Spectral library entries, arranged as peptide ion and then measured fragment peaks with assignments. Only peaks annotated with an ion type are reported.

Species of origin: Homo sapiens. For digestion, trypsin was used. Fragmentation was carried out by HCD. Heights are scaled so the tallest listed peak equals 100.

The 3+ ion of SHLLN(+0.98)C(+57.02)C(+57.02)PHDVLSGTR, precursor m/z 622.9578
110.0713 ... 25 [imm H], 133.0428 ... 8 [imm C(cam)], 175.1186 ... 10 [y1],
197.1029 ... 15 [a2], 207.0871 ... 5 [b2-H2O], 207.1233 ... 3 [int. PH-CO],
225.0976 ... 100 [b2], 235.1184 ... 3 [int. PH], 251.1494 ... 4 [int. HL],
258.1440 ... 4 [int. LSG], 276.0642 ... 5 [int. N(+0.98)C(+57.02)], 320.1712 ... 4 [b3-H2O],
338.1813 ... 45 [b3], 420.2189 ... 9 [y4], 436.0948 ... 4 [int. N(+0.98)C(+57.02)C(+57.02)],
442.7318 ... 7 [y8++], 451.2654 ... 5 [b4], 491.2587 ... 7 [y9++],
533.3030 ... 11 [y5], 566.2943 ... 3 [b5], 571.2738 ... 6 [y10++],
593.9457 ... 3 [y15+++], 632.3708 ... 11 [y6], 651.2883 ... 14 [y11++],
708.8015 ... 25 [y12++], 747.3983 ... 13 [y7], 756.3383 ... 3 [y13-H2O++],
765.3432 ... 19 [y13++], 821.8860 ... 10 [y14++], 884.4551 ... 6 [y8],
981.5097 ... 22 [y9], 1141.5370 ... 5 [y10]
ID confidence: almost certain

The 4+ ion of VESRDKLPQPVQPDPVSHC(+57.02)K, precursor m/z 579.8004
169.1336 ... 13 [int. PV-CO], 185.0926 ... 8 [int. PD-CO], 197.1287 ... 7 [int. PV],
201.1235 ... 5 [a2], 213.0871 ... 25 [int. PD], 226.1185 ... 15 [int. PQ],
307.1436 ... 14 [y2], 325.1881 ... 9 [int. QPV], 364.1816 ... 35 [y6++],
385.1300 ... 2 [int. SHC(+57.02)], 417.2334 ... 3 [b11+++], 421.2201 ... 3 [int. PVSH],
444.2035 ... 6 [y3], 459.9220 ... 2 [b12+++], 470.2223 ... 7 [y8++],
513.2224 ... 3 [y4-H2O], 518.7762 ... 5 [b9-NH3++], 527.2878 ... 17 [b9++],
531.2349 ... 39 [y4], 537.2648 ... 8 [int. PVQPD], 575.8128 ... 5 [b10++],
587.2795 ... 3 [b5], 625.3475 ... 31 [b11++], 630.3043 ... 14 [y5],
680.8665 ... 13 [b12-NH3++], 689.3801 ... 43 [b12++], 709.3470 ... 3 [y6-H2O],
715.3747 ... 6 [b6], 727.3552 ... 100 [y6], 786.9072 ... 2 [b14-NH3++],
795.4180 ... 32 [b14++], 810.4536 ... 3 [b7-H2O], 828.4532 ... 15 [b7],
842.3895 ... 3 [y7], 939.4359 ... 23 [y8], 1053.5647 ... 15 [b9],
1249.6865 ... 2 [b11]
ID confidence: almost certain